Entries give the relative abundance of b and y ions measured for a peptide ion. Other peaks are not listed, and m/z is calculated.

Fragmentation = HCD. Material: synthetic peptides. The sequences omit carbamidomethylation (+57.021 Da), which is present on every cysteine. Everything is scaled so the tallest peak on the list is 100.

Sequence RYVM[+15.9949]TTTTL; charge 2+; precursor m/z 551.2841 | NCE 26
132.102, 30 "y1"
233.150, 92 "y2"
283.641, 3 "b4²⁺"
320.172, 3 "b2"
334.165, 3 "b5²⁺"
334.197, 10 "y3"
384.689, 9 "b6²⁺"
419.240, 9 "b3"
435.245, 1 "y4"
485.737, 1 "b8²⁺"
536.293, 3 "y5"
566.276, 19 "b4"
667.323, 19 "b5"
683.328, 1 "y6"
768.371, 59 "b6"
869.419, 100 "b7"
970.466, 47 "b8"

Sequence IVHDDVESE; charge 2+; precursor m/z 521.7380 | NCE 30
148.060, 68 "y1"
213.160, 3 "b2"
235.092, 100 "y2"
350.219, 16 "b3"
465.246, 8 "b4"
580.273, 29 "b5"
679.341, 43 "b6"
808.384, 57 "b7"
895.416, 10 "b8"

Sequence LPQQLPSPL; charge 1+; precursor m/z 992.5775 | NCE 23
229.155, 2 "y2"
413.239, 9 "y4"
467.261, 15 "b4"
526.324, 6 "y5"
580.345, 100 "b5"
654.382, 4 "y6"
677.398, 3 "b6"
764.430, 21 "b7"
782.441, 4 "y7"
879.493, 5 "y8"

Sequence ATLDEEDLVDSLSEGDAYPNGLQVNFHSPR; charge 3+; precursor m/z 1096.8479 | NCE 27
173.092, 8 "b2"
175.119, 1 "y1"
272.172, 9 "y2"
359.204, 11 "y3"
379.191, 1 "y6²⁺"
401.203, 6 "b4"
492.754, 3 "y8²⁺"
496.263, 5 "y4"
530.246, 4 "b5"
577.807, 3 "y10²⁺"
634.828, 2 "y11²⁺"
643.331, 3 "y5"
659.288, 3 "b6"
683.355, 35 "y12²⁺"
757.374, 7 "y6"
764.886, 6 "y13²⁺"
774.315, 9 "b7"
800.405, 5 "y14²⁺"
856.442, 5 "y7"
886.429, 5 "y16²⁺"
887.399, 10 "b8"
950.950, 4 "y17²⁺"
984.501, 7 "y8"
986.468, 9 "b9"
994.466, 13 "y18²⁺"
1051.009, 5 "y19²⁺"
1094.525, 9 "y20²⁺"
1097.585, 100 "y9"
1101.495, 2 "b10"
1152.038, 22 "y21²⁺"
1154.607, 3 "y10"
1201.572, 16 "y22²⁺"
1258.114, 7 "y23²⁺"
1268.649, 2 "y11"
1315.628, 8 "y24²⁺"
1365.702, 22 "y12"
1380.149, 5 "y25²⁺"
1502.184, 3 "y27²⁺"
1528.766, 2 "y13"
1599.803, 2 "y14"

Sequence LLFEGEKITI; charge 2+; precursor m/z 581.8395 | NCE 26
132.102, 14 "y1"
227.175, 66 "b2"
233.150, 28 "y2"
374.244, 10 "b3"
468.755, 31 "y8²⁺"
474.329, 6 "y4"
503.286, 6 "b4"
516.292, 9 "b9²⁺"
525.297, 5 "y9²⁺"
603.371, 4 "y5"
660.393, 41 "y6"
689.350, 5 "b6"
789.435, 31 "y7"
817.445, 10 "b7"
930.529, 29 "b8"
936.504, 100 "y8"
1031.577, 15 "b9"
1049.588, 11 "y9"

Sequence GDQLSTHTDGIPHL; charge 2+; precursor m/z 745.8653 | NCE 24
173.056, 2 "b2"
269.161, 15 "y2"
301.114, 18 "b3"
366.214, 100 "y3"
414.198, 5 "b4"
479.298, 1 "y4"
501.230, 4 "b5"
536.319, 12 "y5"
539.270, 10 "y10²⁺"
595.812, 7 "y11²⁺"
611.789, 4 "b12²⁺"
651.346, 15 "y6"
659.841, 22 "y12²⁺"
680.318, 30 "b13²⁺"
717.355, 3 "y13²⁺"
739.337, 7 "b7"
752.394, 9 "y7"
840.385, 4 "b8"
889.453, 9 "y8"
955.412, 9 "b9"
990.500, 8 "y9"
1012.433, 6 "b10"
1077.532, 15 "y10"
1125.517, 60 "b11"
1190.616, 3 "y11"
1222.570, 4 "b12"

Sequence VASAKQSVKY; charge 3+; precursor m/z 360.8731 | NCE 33
171.113, 39 "b2"
182.081, 61 "y1"
258.145, 3 "b3"
310.176, 100 "y2"
376.719, 14 "y6²⁺"
409.245, 8 "y3"
412.237, 12 "y7²⁺"
455.753, 15 "y8²⁺"
491.272, 13 "y9²⁺"
496.277, 24 "y4"
624.335, 20 "y5"
672.367, 19 "b7"
752.430, 23 "y6"
823.467, 13 "y7"
910.499, 5 "y8"

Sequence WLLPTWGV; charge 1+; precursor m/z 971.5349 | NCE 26
300.171, 12 "b2"
361.187, 15 "y3"
413.255, 5 "b3"
559.287, 100 "y5"
611.355, 5 "b5"
672.372, 22 "y6"
797.434, 10 "b6"
854.456, 15 "b7"

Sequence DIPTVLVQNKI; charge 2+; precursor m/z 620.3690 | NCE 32
132.102, 3 "y1"
229.118, 10 "b2"
260.197, 7 "y2"
326.171, 1 "b3"
374.240, 10 "y3"
502.298, 16 "y4"
506.314, 100 "y9²⁺"
526.287, 2 "b5"
601.367, 25 "y5"
639.371, 3 "b6"
714.451, 27 "y6"
813.519, 24 "y7"
914.567, 18 "y8"
1011.620, 26 "y9"

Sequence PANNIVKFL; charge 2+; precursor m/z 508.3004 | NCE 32
132.102, 100 "y1"
169.097, 60 "b2"
279.170, 78 "y2"
283.140, 29 "b3"
397.183, 50 "b4"
407.265, 55 "y3"
442.753, 16 "b8²⁺"
506.334, 29 "y4"
510.267, 60 "b5"
609.336, 27 "b6"
619.418, 8 "y5"
737.430, 23 "b7"
847.504, 22 "y7"
884.499, 16 "b8"
918.541, 25 "y8"

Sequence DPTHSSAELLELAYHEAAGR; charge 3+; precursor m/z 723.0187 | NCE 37
175.119, 72 "y1"
213.087, 25 "b2"
232.140, 13 "y2"
314.135, 9 "b3"
320.662, 58 "y6²⁺"
374.215, 50 "y4"
402.193, 21 "y7²⁺"
437.712, 12 "y8²⁺"
451.194, 12 "b4"
469.714, 10 "b9²⁺"
494.254, 17 "y9²⁺"
503.257, 80 "y5"
526.256, 9 "b10²⁺"
538.226, 12 "b5"
558.775, 7 "y10²⁺"
590.778, 8 "b11²⁺"
640.316, 100 "y6"
696.295, 13 "b7"
803.379, 96 "y7"
815.415, 11 "y15²⁺"
825.337, 58 "b8"
858.931, 10 "y16²⁺"
874.417, 95 "y8"
927.461, 8 "y17²⁺"
938.421, 60 "b9"
968.458, 8 "b18²⁺"
987.501, 57 "y9"
1051.505, 21 "b10"
1116.543, 45 "y10"
1180.548, 27 "b11"
1229.627, 28 "y11"
1364.669, 8 "b13"

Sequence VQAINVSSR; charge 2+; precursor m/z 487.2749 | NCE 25
175.119, 1 "y1"
228.134, 43 "b2"
262.151, 2 "y2"
299.171, 19 "b3"
349.183, 9 "y3"
412.255, 3 "b4"
437.741, 8 "y8²⁺"
448.251, 4 "y4"
562.294, 23 "y5"
625.367, 1 "b6"
675.378, 21 "y6"
746.416, 100 "y7"
874.474, 4 "y8"

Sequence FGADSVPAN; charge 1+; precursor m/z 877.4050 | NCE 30
133.061, 6 "y1"
204.098, 11 "y2"
205.097, 6 "b2"
276.134, 8 "b3"
301.151, 100 "y3"
391.161, 32 "b4"
400.219, 7 "y4"
478.193, 7 "b5"
577.262, 5 "b6"

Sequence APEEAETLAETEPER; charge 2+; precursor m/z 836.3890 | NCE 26
169.097, 14 "b2"
175.119, 6 "y1"
298.140, 17 "b3"
401.214, 37 "y3"
427.182, 35 "b4"
498.219, 23 "b5"
530.257, 17 "y4"
627.262, 28 "b6"
631.305, 28 "y5"
728.310, 14 "b7"
752.344, 6 "y13²⁺"
760.347, 39 "y6"
800.870, 45 "y14²⁺"
831.384, 100 "y7"
841.394, 25 "b8"
912.431, 11 "b9"
944.468, 41 "y8"
1041.474, 8 "b10"
1045.516, 58 "y9"
1142.521, 3 "b11"
1174.559, 46 "y10"
1245.596, 39 "y11"
1271.564, 4 "b12"
1374.638, 17 "y12"
1503.681, 11 "y13"